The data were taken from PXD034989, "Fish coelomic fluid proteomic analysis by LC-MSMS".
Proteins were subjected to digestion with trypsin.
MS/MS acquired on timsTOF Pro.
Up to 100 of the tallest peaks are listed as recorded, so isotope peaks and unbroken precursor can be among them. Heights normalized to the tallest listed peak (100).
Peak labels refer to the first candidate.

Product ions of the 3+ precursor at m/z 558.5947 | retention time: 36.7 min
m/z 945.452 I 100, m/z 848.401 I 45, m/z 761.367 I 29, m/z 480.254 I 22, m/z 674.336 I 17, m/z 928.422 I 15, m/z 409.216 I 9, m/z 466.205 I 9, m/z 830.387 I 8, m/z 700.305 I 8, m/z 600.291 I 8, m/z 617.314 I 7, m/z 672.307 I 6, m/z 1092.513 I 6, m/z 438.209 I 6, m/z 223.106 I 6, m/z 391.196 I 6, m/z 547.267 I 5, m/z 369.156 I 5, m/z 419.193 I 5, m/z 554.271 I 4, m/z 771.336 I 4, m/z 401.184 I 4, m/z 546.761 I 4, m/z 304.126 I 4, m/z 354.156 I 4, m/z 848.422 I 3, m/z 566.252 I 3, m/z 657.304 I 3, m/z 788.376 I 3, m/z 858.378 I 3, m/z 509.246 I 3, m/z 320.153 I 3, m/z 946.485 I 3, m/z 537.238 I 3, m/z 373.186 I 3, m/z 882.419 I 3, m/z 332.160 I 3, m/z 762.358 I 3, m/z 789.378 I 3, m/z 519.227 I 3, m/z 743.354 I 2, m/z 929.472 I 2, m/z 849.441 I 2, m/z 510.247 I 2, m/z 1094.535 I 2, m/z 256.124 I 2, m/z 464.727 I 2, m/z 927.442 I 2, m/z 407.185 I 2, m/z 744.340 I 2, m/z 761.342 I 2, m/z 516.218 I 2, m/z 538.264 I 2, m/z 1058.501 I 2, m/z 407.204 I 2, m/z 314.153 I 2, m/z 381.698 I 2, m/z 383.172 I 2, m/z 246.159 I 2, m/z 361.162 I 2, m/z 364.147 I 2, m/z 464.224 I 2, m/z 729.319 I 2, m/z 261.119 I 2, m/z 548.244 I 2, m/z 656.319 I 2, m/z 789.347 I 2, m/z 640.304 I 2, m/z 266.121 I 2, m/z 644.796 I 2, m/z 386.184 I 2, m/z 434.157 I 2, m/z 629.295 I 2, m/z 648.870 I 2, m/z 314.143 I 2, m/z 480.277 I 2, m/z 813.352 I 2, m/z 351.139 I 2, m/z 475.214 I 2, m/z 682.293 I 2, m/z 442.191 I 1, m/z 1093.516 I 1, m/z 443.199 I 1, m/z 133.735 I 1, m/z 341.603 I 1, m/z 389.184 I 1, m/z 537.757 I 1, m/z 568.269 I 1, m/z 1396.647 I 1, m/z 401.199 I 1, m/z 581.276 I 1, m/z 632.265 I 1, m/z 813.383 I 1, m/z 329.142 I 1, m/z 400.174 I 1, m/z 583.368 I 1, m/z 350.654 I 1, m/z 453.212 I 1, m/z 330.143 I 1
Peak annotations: 246.159 -> y_2, 409.216 -> y_3, 480.254 -> y_4, 617.314 -> y_5, 674.336 -> y_6, 761.367 -> y_7, 848.401 -> y_8, 945.452 -> y_9, 1092.513 -> y_10, 546.761 -> y_10²⁺, 261.119 -> b_2, 332.160 -> b_3, 419.193 -> b_4, 729.319 -> b_6, 600.291 -> y_5-NH3, 657.304 -> y_6-NH3, 743.354 -> y_7-H2O, 744.340 -> y_7-NH3, 830.387 -> y_8-H2O, 927.442 -> y_9-H2O, 928.422 -> y_9-NH3, 464.224 -> y_9-H2O²⁺, 537.757 -> y_10-H2O²⁺, 1396.647 -> y_13-NH3, 314.153 -> b_3-H2O, 401.184 -> b_4-H2O, 391.196 -> a_4, 329.142 -> int PSSG, 466.205 -> int PSSGH, 537.238 -> int PSSGHA, 547.267 -> y_10²⁺ M+1, 1093.516 -> y_10 M+1
Best hit: YPASYFPSSGHAYAR
Conf.: 99%
Mods: none; Calculated monoisotopic mass: 1672.7634 Da; Intensity explained: 67%; From protein: Extracellular matrix protein 1 (ecm1a, A0A9Q9V867); Precursor neutral mass: 1672.762 Da; Residues whose order the peaks leave open: Y1-P2, A14-R15